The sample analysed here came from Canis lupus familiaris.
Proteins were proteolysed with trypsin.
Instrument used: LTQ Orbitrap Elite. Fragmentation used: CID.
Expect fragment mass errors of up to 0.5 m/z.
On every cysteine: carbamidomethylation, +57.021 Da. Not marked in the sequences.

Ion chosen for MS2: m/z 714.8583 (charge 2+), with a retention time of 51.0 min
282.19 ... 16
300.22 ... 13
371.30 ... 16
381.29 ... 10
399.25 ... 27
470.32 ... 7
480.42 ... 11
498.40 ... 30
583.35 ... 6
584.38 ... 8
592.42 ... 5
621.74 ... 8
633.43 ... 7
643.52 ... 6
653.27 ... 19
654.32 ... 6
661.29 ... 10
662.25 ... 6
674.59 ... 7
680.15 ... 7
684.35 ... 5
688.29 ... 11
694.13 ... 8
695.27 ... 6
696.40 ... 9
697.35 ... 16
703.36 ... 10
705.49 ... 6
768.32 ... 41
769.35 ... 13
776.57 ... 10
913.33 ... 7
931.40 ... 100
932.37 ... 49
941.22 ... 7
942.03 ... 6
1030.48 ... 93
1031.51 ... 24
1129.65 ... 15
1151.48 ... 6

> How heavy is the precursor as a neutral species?
1427.702 Da. Working: subtract the proton mass 1.00728 from the m/z, then multiply by 2.

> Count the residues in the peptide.
Length: 12 residues.

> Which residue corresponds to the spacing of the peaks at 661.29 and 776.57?
Delta = 115.28; match: aspartate (D) (residue mass 115.03).

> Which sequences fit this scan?
VSLVVYDPDYMK
Posterior probability: 99%
Lower-ranked matches: none found

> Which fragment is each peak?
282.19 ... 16 b3-H2O
300.22 ... 13 b3
371.30 ... 16 a4
381.29 ... 10 b4-H2O
399.25 ... 27 b4
470.32 ... 7 a5
480.42 ... 11 b5-H2O
498.40 ... 30 b5
583.35 ... 6 unassigned
584.38 ... 8 unassigned
592.42 ... 5 unassigned
621.74 ... 8 y10^2
633.43 ... 7 a6
643.52 ... 6 b6-H2O
653.27 ... 19 y5
654.32 ... 6 y5 iso1
661.29 ... 10 b6
662.25 ... 6 b6 iso1
674.59 ... 7 unassigned
680.15 ... 7 unassigned
684.35 ... 5 unassigned
688.29 ... 11 unassigned
694.13 ... 8 unassigned
695.27 ... 6 unassigned
696.40 ... 9 unassigned
697.35 ... 16 unassigned
703.36 ... 10 unassigned
705.49 ... 6 unassigned
768.32 ... 41 y6
769.35 ... 13 y6 iso1
776.57 ... 10 b7
913.33 ... 7 y7-H2O
931.40 ... 100 y7
932.37 ... 49 y7 iso1
941.22 ... 7 unassigned
942.03 ... 6 unassigned
1030.48 ... 93 y8
1031.51 ... 24 y8 iso1
1129.65 ... 15 y9
1151.48 ... 6 b10

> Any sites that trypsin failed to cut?
No missed sites.

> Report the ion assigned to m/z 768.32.
Identity of m/z 768.32: y6 - the last 6 residues (DPDYMK), charge 1+.

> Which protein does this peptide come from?
Cytochrome P450 4A38 (CYP4A11, A0A8C0SNY1), residues 95 to 106 (shared; other genes: 2).